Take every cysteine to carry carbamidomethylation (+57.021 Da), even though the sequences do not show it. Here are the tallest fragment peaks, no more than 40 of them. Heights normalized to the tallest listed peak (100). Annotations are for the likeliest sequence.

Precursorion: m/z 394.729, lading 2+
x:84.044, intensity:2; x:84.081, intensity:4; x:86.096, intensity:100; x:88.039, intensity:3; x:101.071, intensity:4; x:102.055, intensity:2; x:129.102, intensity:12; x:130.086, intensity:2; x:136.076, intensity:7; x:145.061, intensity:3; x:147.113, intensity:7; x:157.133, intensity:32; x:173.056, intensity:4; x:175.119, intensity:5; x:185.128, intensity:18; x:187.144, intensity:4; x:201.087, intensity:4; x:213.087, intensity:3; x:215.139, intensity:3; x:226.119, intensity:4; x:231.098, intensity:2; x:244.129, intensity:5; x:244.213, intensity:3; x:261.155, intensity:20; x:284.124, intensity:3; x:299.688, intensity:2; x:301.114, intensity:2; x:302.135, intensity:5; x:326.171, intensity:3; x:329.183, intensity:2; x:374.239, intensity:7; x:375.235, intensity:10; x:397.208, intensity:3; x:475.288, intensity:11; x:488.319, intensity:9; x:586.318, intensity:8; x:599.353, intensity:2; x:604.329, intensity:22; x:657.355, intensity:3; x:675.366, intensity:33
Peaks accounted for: 147.113 [y1], 261.155 [y2], 374.239 [y3], 475.288 [y4], 604.329 [y5], 675.366 [y6], 185.128 [b2], 129.102 [y1-H2O], 130.086 [y1-NH3], 244.129 [y2-NH3], 586.318 [y5-H2O], 657.355 [y6-H2O], 329.183 [y6-H2O++], 397.208 [b4-H2O], 157.133 [a2], 187.144 [TL-CO internal], 201.087 [AE internal], 213.087 [ET-H2O internal], 215.139 [TL internal], 231.098 [ET internal], 284.124 [AET-H2O internal], 302.135 [AET internal], 84.044 [imm E-H2O], 84.081 [imm K-NH3], 86.096 [imm L/I], 102.055 [imm E]
Sequence: LAETLNK - 99%
Formula: C34H61N9O12; Explained intensity: 84%; Neutral mass: 787.443 Da; Residues whose order the peaks leave open: none

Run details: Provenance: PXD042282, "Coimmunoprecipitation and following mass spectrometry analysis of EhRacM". Sample organism: Entamoeba histolytica HM-1:IMSS. The sample: strain: HM-1:IMSS; material: trophozoites; genotype: HA-EhRacM overexpression; treatment: DSP crosslinking; medium: BIS medium; extract: anti-HA co-immunoprecipitation eluate. Protease used: trypsin. Spectrometer: Orbitrap Fusion Lumos.